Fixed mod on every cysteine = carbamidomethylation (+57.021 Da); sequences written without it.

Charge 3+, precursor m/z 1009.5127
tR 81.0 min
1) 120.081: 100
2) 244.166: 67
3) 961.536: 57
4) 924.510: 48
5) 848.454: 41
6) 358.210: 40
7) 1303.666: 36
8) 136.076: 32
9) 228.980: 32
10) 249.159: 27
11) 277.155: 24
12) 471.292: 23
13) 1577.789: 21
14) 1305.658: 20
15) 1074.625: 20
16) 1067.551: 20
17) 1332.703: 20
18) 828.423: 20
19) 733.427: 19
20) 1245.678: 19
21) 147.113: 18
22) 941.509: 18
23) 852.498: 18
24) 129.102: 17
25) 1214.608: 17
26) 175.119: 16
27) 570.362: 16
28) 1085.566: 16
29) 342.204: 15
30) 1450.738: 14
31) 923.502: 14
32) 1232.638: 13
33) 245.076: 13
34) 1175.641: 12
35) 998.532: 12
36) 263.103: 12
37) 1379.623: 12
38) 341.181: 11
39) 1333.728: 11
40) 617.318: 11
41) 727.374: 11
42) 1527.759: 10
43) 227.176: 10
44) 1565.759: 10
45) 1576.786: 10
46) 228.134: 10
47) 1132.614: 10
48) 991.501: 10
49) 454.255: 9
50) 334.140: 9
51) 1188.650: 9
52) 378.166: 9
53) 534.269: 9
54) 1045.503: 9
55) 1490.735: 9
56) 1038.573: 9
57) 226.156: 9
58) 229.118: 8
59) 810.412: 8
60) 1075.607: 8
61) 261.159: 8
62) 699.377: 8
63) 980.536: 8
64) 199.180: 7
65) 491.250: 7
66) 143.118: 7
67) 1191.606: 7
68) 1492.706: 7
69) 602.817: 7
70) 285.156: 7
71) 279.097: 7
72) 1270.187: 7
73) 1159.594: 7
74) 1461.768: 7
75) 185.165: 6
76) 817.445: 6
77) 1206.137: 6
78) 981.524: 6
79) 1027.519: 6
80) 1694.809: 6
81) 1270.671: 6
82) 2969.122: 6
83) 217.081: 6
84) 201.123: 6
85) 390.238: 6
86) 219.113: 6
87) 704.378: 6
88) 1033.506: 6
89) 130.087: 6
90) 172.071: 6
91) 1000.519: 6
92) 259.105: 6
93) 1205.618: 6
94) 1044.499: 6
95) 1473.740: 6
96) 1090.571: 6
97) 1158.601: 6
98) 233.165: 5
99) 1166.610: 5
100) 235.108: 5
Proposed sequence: IYLAEHTIGSFAFDESGNLLDYVLNPK (99%)
Theoretical neutral mass: 3025.5073 Da | Mass error: +3.0 ppm | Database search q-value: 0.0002 | Neutral mass: 3025.516 Da
Interpreted peaks: 120.081 is imm F | 129.102 is y1-H2O | 130.087 is y1-NH3 | 136.076 is imm Y | 147.113 is y1 | 172.071 is int GN | 199.180 is int LL-CO | 201.123 is int LD-CO | 217.081 is int ES | 219.113 is int FA | 226.156 is y2-H2O | 227.176 is int LL | 228.134 is int NL | 229.118 is int LD | 235.108 is int SF | 244.166 is y2 | 245.076 is int DE | 249.159 is a2 | 259.105 is int SGN | 263.103 is int FD | 277.155 is b2 | 279.097 is int DY | 285.156 is int GNL | 334.140 is int AFD | 341.181 is y3-NH3 | 342.204 is int LLD | 358.210 is y3 | 378.166 is int DYV | 390.238 is b3 | 471.292 is y4 | 491.250 is int LDYV | 570.362 is y5 | 727.374 is b6 | 733.427 is y6 | 810.412 is b7-H2O | 828.423 is b7 | 848.454 is y7 | 923.502 is b8-H2O | 941.509 is b8 | 961.536 is y8 | 998.532 is b9 | 1033.506 is b19++ | 1067.551 is b10-H2O | 1074.625 is y9 | 1085.566 is b10 | 1188.650 is y10 | 1214.608 is b11-H2O | 1232.638 is b11 | 1245.678 is y11 | 1303.666 is b12 | 1332.703 is y12 | 1450.738 is b13 | 1461.768 is y13 | 1565.759 is b14 | 1576.786 is y14 | 1694.809 is b15

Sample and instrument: Recorded for this sample: organism: Metallosphaera javensis; material: whole cells; treatment: none (host monoculture). The digestion used trypsin. The measurements used Orbitrap Exploris 480 as the mass spectrometer and HCD for fragmentation.